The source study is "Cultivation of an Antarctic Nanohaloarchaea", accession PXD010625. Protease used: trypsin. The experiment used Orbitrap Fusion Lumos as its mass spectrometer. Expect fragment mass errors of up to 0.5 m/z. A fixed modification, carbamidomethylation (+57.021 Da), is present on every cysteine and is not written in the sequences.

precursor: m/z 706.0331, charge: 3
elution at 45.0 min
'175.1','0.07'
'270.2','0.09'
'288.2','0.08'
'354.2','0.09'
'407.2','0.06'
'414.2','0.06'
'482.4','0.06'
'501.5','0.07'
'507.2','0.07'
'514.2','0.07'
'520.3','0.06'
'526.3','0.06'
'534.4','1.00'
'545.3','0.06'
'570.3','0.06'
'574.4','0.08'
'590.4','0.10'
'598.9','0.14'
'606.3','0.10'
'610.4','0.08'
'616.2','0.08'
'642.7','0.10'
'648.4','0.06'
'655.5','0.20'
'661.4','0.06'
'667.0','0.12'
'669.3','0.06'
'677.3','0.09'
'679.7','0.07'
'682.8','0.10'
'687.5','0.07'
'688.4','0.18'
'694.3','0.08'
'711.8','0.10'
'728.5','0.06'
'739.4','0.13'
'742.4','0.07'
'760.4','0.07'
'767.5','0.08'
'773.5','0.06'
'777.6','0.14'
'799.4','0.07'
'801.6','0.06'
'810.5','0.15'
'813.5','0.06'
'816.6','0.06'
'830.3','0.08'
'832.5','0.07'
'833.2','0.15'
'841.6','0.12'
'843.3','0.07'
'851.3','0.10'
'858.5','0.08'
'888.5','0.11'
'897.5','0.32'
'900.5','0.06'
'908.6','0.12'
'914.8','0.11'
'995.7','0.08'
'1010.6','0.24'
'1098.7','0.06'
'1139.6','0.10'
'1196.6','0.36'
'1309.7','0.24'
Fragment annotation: 482.4: y4, 739.4: y6 +EQ, 810.5: y7 +A, 897.5: y8 +S, 1010.6: y9 +L, 1139.6: y10 +E, 570.3: y10++, 1196.6: y11 +G, 598.9: y11++, 1309.7: y12 +L, 655.5: y12++, 711.8: y13++ +I, 777.6: y14++ +M, 841.6: y15++ +Q, 694.3: b6, 832.5: y15-H2O++, 270.2: b3-H2O or y2-H2O, 677.3: b6-NH3 or y18+++, 914.8: b17++ or y16++
First choice: SSLFQMILGELSAEQGHIR, probability 99%
PTMs: none; Mass error: -0.4 ppm; Matched intensity: 38%; Backbone bonds with an ion: 11 of 18; Precursor neutral mass: 2115.077 Da